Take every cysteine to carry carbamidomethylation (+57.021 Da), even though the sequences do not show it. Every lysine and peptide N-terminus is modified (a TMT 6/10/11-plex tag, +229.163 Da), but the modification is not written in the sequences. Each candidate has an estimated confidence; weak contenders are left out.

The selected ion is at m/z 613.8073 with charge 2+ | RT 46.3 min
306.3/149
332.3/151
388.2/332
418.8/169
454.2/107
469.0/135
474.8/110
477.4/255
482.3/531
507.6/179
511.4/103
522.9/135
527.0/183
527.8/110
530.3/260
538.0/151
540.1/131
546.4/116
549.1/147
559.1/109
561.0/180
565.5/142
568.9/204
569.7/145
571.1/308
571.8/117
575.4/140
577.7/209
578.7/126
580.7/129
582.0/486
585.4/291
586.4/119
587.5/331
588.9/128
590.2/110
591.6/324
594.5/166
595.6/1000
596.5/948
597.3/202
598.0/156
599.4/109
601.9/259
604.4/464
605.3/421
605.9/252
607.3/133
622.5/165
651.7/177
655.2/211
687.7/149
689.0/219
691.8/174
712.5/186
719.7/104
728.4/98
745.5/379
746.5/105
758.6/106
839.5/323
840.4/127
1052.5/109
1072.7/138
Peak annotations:
388.2 y3
745.5 y6
482.3 b2
839.5 b5
1052.5 b7
728.4 y6-NH3
604.4 parent-H2O(2+)
746.5 y6 M+1
840.4 b5 M+1
Putative peptide: HDQNDNVR, moderate

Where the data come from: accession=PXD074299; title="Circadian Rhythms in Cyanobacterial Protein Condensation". The specimen is from Synechococcus elongatus PCC 7942 = FACHB-805. The study asks how the circadian clock controls glycogen metabolism in the cyanobacterium Synechococcus elongatus PCC 7942, focusing on rhythmic condensation of glycogen synthase GlgA. Cells collected at dawn and dusk were separated into insoluble pellet and soluble supernatant fractions, and their proteomes were compared by TMT-labelled quantitative proteomics. Experimental condition: strain: PCC 7942; time: dawn; extract: insoluble pellet fraction. Cleaved with trypsin. The mass spectrometer used was Orbitrap Fusion Lumos, with CID as the fragmentation method. MS2 resolution: low (0.5 m/z tolerance).